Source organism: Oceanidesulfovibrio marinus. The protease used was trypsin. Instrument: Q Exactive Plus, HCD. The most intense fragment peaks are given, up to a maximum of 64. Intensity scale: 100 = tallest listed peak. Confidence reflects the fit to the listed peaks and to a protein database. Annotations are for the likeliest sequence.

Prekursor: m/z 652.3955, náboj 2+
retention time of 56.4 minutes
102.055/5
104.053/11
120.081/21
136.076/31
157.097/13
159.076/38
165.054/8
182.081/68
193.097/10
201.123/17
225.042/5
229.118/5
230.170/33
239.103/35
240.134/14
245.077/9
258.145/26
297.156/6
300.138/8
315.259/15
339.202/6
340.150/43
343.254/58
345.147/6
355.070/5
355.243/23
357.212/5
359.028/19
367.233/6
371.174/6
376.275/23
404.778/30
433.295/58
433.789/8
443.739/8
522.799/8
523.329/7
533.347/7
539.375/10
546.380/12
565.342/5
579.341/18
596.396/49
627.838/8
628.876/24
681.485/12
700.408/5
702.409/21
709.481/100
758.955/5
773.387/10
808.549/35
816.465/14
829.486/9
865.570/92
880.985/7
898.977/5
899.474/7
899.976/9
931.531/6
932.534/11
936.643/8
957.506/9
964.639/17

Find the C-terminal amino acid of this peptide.
Tyrosine, written Y.

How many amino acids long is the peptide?
It has 11 residues.

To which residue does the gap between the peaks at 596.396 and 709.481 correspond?
They sit 113.085 apart, and that matches leucine or isoleucine (L/I) (residue mass 113.084).

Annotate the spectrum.
immonium Y at 136.076, int. VG at 157.097, int. TG at 159.076, y1 at 182.081, int. VT at 201.123, intact tag at 230.170, y2 at 239.103, int. GVT-H2O at 240.134, int. GVT at 258.145, a1 at 315.259, y3 at 340.150, b1 at 343.254, int. VGVT at 357.212, int. PVGL at 367.233, b3 at 539.375, b4 at 596.396, a5 at 681.485, b5 at 709.481, b6 at 808.549, b7 at 865.570, a8 at 936.643, b8 at 964.639

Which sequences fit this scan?
[+229.1629]-IPVGLVGVTGY
Conf.: 99%

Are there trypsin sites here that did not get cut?
No site was missed.

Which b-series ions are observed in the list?
b1, b3, b4, b5, b6, b7 and b8.

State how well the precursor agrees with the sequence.
The calculated m/z equals 652.3948; accordingly, the error equals +1.1 ppm.

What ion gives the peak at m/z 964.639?
The peak at m/z 964.639 belongs to b8, i.e. the first 8 residues (IPVGLVGV), charge 1+.